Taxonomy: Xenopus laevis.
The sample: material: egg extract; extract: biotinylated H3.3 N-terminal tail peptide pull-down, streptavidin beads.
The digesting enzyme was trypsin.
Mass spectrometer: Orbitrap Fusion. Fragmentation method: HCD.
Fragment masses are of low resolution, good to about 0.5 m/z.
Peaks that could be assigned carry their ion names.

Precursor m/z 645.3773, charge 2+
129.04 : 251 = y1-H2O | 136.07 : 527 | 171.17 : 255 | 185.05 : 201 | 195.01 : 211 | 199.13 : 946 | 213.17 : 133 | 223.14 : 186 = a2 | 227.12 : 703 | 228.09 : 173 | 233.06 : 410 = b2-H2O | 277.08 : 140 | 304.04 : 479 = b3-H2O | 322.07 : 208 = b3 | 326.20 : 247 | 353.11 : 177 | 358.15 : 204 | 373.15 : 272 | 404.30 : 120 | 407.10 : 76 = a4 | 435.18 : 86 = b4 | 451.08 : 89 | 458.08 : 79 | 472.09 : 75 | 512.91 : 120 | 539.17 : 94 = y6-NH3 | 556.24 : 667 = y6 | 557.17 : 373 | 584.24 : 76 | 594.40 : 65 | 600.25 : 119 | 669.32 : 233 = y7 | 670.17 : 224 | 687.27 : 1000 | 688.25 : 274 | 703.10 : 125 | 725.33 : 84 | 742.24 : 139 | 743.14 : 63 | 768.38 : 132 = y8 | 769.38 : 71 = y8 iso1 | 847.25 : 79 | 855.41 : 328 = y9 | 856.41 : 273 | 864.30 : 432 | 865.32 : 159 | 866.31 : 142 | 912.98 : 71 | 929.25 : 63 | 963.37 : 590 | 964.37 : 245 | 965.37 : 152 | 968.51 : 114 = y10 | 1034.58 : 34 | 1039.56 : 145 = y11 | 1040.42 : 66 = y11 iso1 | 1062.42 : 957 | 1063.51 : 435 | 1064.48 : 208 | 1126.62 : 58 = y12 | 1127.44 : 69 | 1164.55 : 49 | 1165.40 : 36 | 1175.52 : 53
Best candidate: YSALSVIPAALGK
Certainty: 99%
Other contenders: none close
Modifications: none
Calculated monoisotopic mass: 1288.7391 Da
Share of listed intensity explained: 24%
Source protein: Prostamide/prostaglandin F synthase (prxl2b, Q6AZG8)
Organism: Xenopus laevis
Observed mass: 1288.740 Da
Order not shown by the fragments: P8-K13